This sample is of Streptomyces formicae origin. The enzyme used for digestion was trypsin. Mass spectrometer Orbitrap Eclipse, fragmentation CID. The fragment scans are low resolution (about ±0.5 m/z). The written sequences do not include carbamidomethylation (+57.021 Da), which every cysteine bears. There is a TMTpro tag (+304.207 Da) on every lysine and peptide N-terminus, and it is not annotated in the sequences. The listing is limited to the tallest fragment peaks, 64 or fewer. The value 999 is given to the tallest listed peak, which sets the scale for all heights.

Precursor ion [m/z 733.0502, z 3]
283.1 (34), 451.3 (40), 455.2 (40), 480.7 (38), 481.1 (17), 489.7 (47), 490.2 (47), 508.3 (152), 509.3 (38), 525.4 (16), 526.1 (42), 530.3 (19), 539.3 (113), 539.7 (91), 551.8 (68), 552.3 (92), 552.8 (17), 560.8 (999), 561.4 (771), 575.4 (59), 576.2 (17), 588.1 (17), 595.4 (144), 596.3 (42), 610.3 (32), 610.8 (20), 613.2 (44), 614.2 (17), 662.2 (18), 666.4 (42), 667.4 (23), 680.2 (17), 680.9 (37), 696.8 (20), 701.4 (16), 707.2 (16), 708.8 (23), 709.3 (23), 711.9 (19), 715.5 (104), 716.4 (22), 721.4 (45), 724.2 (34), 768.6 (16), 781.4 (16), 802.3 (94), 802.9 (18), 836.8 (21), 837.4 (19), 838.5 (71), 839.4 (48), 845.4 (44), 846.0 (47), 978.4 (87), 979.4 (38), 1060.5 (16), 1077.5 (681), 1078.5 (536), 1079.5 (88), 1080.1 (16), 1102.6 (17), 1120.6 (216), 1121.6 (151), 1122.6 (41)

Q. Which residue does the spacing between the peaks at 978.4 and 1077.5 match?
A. The separation is 99.1, consistent with valine (V) at residue mass 99.1.

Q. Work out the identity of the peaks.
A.
| m/z | ion |
|---|---|
| 451.3 | y1 |
| 508.3 | y2 |
| 509.3 | y2 isotope |
| 539.3 | b9^2 |
| 551.8 | y9-H2O^2 |
| 560.8 | y9^2 |
| 575.4 | b3 |
| 576.2 | b3 isotope |
| 595.4 | y3 |
| 596.3 | y3 isotope |
| 610.3 | y10^2 |
| 666.4 | y4 |
| 667.4 | y4 isotope |
| 696.8 | y12^2 |
| 708.8 | b13^2 |
| 802.3 | b15^2 |
| 838.5 | y6 |
| 839.4 | y6 isotope |
| 978.4 | b8 |
| 979.4 | b8 isotope |
| 1077.5 | b9 |
| 1078.5 | b9 isotope |
| 1120.6 | y9 |
| 1121.6 | y9 isotope |

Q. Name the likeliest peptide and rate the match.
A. GNVSGSGDVPGQGDASGK
P(correct): 99%
Not ruled out: none close

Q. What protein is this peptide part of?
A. serine-type D-Ala-D-Ala carboxypeptidase (KY5_3489c, A0A291QAI1), residues 237 to 254.